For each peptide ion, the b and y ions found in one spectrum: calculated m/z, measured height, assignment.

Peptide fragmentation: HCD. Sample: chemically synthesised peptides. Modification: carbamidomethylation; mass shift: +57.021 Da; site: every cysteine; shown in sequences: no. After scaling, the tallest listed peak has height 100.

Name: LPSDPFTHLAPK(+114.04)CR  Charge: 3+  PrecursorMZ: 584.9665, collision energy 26
211.144 15 b2
337.674 9 y4^2
413.203 13 b4
429.734 2 y6^2
448.219 28 b8^2
498.264 4 y7^2
504.761 15 b9^2
540.280 17 b10^2
548.788 4 y8^2
622.322 2 y9^2
670.848 70 y10^2
674.340 63 y4
728.362 17 y11^2
745.377 37 y5
758.372 4 b7
771.878 100 y12^2
820.404 83 y13^2
858.461 13 y6
895.431 7 b8
995.520 4 y7
1079.552 2 b10

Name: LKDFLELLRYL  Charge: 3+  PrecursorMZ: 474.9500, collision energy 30
132.102 7 y1
242.186 7 b2
282.679 3 y4^2
339.221 6 y5^2
357.213 7 b3
373.708 2 b6^2
451.266 37 y3
504.282 17 b4
564.350 100 y4
564.842 3 b9^2
617.366 14 b5
646.374 5 b10^2
655.379 9 y10^2
677.434 85 y5
746.408 18 b6
806.477 38 y6
859.492 4 b7

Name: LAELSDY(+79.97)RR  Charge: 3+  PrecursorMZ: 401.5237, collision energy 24
175.119 1 y1
185.128 8 b2
287.629 15 y3^2
314.171 2 b3
388.658 4 y5^2
445.200 17 y6^2
509.721 46 y7^2
545.240 100 y8^2
574.250 2 y3
776.309 3 y5

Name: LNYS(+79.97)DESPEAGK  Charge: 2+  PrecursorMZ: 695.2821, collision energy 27
147.113 18 y1
204.134 29 y2
228.134 100 b2
275.171 45 y3
391.198 10 b3
404.214 7 y4
501.267 82 y5
581.719 21 y10^2
588.299 50 y6
638.740 14 y11^2
717.341 28 y7
832.368 29 y8
999.367 49 y9
1162.430 46 y10

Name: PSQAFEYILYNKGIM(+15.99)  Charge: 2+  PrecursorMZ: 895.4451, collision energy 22
166.053 59 y1
279.137 12 y2
313.151 35 b3
336.159 18 y3
384.188 53 b4
464.254 24 y4
531.256 41 b5
578.297 59 y5
660.299 47 b6
741.360 88 y6
756.380 24 b13^2
803.403 12 y13^2
812.922 53 b14^2
823.362 47 b7
854.444 100 y7
936.446 59 b8
967.528 47 y8
1049.530 47 b9
1130.591 35 y9
1212.594 18 b10
1259.634 24 y10
1406.702 18 y11
1477.740 12 y12
1624.837 12 b14

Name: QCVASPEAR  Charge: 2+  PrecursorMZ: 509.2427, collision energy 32
175.119 9 y1
236.629 4 y4^2
246.156 37 y2
289.096 17 b2
375.199 2 y3
388.165 6 b3
445.213 1 y8^2
472.251 56 y4
559.283 60 y5
630.321 100 y6
729.389 63 y7
889.420 8 y8

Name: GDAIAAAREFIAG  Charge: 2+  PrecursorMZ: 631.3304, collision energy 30
147.076 29 y2
173.056 5 b2
244.093 54 b3
260.160 6 y3
357.177 14 b4
382.208 2 y7^2
428.214 12 b5
499.251 7 b6
501.754 6 b10^2
692.373 7 y6
726.389 5 b8
763.410 23 y7
834.447 42 y8
855.432 20 b9
905.484 100 y9
1002.500 55 b10
1018.568 7 y10
1115.584 24 b11

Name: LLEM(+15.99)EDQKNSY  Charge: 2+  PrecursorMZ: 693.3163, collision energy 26
182.081 44 y1
227.175 100 b2
269.113 55 y2
356.218 27 b3
383.156 10 y3
503.253 16 b4
511.251 42 y4
559.263 5 b9^2
602.779 9 b10^2
632.296 8 b5
639.310 23 y5
747.323 12 b6
754.337 22 y6
875.382 18 b7
883.379 25 y7
1003.477 7 b8
1030.415 23 y8
1117.519 8 b9
1159.457 27 y9
1204.551 5 b10